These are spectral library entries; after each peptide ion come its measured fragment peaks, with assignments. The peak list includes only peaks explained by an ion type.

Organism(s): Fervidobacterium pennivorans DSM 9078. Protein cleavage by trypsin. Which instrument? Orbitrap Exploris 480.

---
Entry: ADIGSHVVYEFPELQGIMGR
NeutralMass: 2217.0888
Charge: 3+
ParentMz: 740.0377
m_z: [120.081,136.076,143.118,171.112,175.119,199.108,201.123,215.139,227.103,229.117,232.141,242.149,243.133,286.140,293.112,299.172,340.187,363.181,468.246,476.265,500.765,533.286,553.271,581.268,644.320,652.343,661.344,680.337,774.428,779.404,885.457,903.471,942.466,1000.523,1071.509,1190.591,1218.579,1444.661]
h: [100,28,8,5,15,22,10,15,43,7,10,5,8,6,6,5,9,14,5,7,28,53,5,14,13,11,41,30,39,34,12,28,18,74,50,6,26,5]
ion: ["immonium F","immonium Y","internal-IG-CO","internal-IG","y1","internal-PE-CO","internal-DI-CO","internal-EL-CO","internal-PE","internal-DI","y2","internal-LQ","internal-EL","internal-DIG","internal-YE","internal-LQG","internal-PEL","y3","internal-PELQ","y4","y9++","y5","a6","b6","y6-NH3","a7","y6","b7","y7","b8","y8-H2O","y8","b9","y9","b10","a11","b11","b13"]
Estimated probability: 99%

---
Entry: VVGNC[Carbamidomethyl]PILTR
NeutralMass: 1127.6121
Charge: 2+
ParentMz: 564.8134
m_z: [133.043,171.149,175.119,199.144,276.166,352.198,389.250,599.387,723.343,759.419,873.460,913.463,930.482,1029.553]
h: [7,66,10,20,6,11,9,51,8,17,9,7,100,6]
ion: ["immonium C(cam)","a2","y1","b2","y2","b4-H2O","y3","y5","b7-NH3","y6","y7","y8-NH3","y8","y9"]
Estimated probability: 99%

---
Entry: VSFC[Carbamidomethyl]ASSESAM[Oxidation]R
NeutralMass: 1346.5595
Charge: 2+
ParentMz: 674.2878
m_z: [120.081,133.043,159.112,175.119,187.108,204.081,207.113,217.098,232.075,235.108,308.106,316.165,319.109,329.192,379.143,393.192,395.139,416.225,480.222,498.696,507.700,545.270,609.268,632.297,696.296,719.331,783.330,790.367,836.367,854.365,950.399,1014.402,1097.469,1161.477,1248.502]
h: [100,26,12,14,17,8,18,4,9,6,15,16,5,3,5,5,7,6,10,5,4,4,8,15,19,44,63,47,3,60,40,31,13,8,6]
ion: ["immonium F","immonium C(cam)","a2","y1","b2","internal-C[Carbamidomethyl]A-CO","internal-SF-CO","internal-SF-H2O","internal-C[Carbamidomethyl]A","internal-SF","internal-FC[Carbamidomethyl]","b3-H2O","internal-C[Carbamidomethyl]AS","y3-CH4SO","internal-FC[Carbamidomethyl]A","y3","internal-SFC[Carbamidomethyl]","y4-CH4SO","y4","y9-H2O++","y9++","y5-CH4SO","y5","y6-CH4SO","y6","y7-CH4SO","y7","y8-CH4SO","y8-H2O","y8","y9-CH4SO","y9","y10-CH4SO","y10","y11"]
Estimated probability: 99%

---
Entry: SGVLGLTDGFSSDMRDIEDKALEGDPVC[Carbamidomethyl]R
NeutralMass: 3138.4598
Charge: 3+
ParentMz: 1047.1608
m_z: [175.119,244.129,386.239,396.223,414.233,531.270,703.316,832.363,945.450,952.454,966.117,1016.479,1097.008,1144.575,1170.542,1199.044,1256.560,1307.080,1363.627,1383.630,1392.137,1448.678]
h: [18,67,14,7,19,100,14,13,16,24,7,16,12,17,7,30,20,35,11,9,42,9]
ion: ["y1","b3","a5","b5-H2O","b5","y4","y6","y7","y8","y16++","y26+++","y9","y19++","y10","y20++","y21++","y22++","y23++","y24++","y25-NH3++","y25++","y26++"]
Estimated probability: 99%

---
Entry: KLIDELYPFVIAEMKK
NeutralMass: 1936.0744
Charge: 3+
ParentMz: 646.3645
m_z: [120.081,129.102,130.086,136.076,147.112,275.208,344.198,358.160,406.251,471.243,531.805,535.288,599.338,606.328,712.424,719.410,818.480,875.487,965.548,1062.601,1119.609]
h: [44,62,7,100,12,8,11,9,8,6,12,6,9,24,29,34,25,48,16,27,15]
ion: ["immonium F","y1-H2O","y1-NH3","immonium Y","y1","y2","internal-PFV","internal-IDE","y3","internal-LIDE","y9++","y4","b5","y5","b6","y6","y7","b7","y8","y9","b9"]
Estimated probability: 99%